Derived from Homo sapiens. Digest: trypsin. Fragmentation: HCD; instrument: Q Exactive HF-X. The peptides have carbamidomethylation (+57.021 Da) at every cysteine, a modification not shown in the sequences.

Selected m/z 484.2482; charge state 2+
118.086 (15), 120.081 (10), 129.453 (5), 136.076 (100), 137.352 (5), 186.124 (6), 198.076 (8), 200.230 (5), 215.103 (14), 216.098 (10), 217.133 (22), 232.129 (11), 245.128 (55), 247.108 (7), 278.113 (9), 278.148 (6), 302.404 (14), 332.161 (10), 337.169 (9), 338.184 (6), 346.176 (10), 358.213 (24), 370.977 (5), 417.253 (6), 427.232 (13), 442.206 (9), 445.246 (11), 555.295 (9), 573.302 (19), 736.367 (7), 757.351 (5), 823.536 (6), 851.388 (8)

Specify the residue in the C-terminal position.
Valine, i.e. V.

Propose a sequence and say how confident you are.
1) PFISQYNV 99%

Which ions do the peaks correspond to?
y1 118.086 | y2 232.129 | b2 245.128 | b3 358.213 | b4 445.246 | b5 573.302 | b6 736.367 | y2-NH3 215.103 | b4-H2O 427.232 | b5-H2O 555.295 | a2 217.133 | SQ internal 216.098 | YN internal 278.113 | immonium F 120.081 | immonium Y 136.076

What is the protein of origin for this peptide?
Complement factor I (CFI, P05156), residues 576 to 583.